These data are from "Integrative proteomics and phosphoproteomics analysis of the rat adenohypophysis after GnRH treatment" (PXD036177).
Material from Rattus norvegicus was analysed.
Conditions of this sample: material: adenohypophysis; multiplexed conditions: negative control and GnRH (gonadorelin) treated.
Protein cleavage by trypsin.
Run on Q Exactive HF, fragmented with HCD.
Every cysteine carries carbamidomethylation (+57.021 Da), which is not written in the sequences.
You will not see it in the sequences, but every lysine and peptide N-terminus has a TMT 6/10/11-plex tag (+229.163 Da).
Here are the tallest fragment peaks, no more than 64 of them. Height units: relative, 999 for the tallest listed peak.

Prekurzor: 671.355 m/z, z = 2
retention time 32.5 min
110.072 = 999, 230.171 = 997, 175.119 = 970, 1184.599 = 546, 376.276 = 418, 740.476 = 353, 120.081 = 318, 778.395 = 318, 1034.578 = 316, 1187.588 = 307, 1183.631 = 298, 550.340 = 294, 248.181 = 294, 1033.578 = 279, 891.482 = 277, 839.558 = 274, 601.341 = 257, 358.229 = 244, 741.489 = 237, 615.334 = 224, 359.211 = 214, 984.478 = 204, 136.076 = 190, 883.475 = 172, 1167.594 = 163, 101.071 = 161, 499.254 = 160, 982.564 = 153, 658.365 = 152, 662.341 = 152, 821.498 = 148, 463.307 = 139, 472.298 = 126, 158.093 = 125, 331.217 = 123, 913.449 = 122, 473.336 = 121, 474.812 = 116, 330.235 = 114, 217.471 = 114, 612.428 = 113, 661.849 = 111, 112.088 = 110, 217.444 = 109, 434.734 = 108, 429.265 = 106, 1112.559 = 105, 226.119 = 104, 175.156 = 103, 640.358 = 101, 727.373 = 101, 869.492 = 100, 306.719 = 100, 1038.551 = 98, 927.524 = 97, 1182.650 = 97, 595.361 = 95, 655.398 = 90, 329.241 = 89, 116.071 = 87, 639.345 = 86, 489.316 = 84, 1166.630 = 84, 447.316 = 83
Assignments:
- 175.119: y1
- 913.449: y7
- 984.478: y8
- 358.229: b1
- 429.265: b2
- 891.482: b6
- 1038.551: b7
- 1167.594: b8
- 158.093: y1-NH3
- 330.235: a1
- 662.341: parent-H2O(2+)
- 101.071: Q immonium
- 112.088: R-NH3 immonium
- 120.081: F immonium
- 136.076: Y immonium
- 230.171: whole tag
Candidate sequences: {"QAIYDAFER": "near certain, 98%"}
Modified residues: only the fixed ones
Chemical formula: C58[13C]4H93N14[15N]O18
Bonds covered: 5 of 8
Protein match: Protein ABHD18 (Abhd18, Q4V7A8)
Location: 449-457
Organism: Rattus norvegicus
Residues the ladder does not order: I3-A6
Probably co-isolated: ELEGPQIAVR [z=2] - b2 472.298, b3 601.341, b4 658.365, y8 869.492, b6 883.475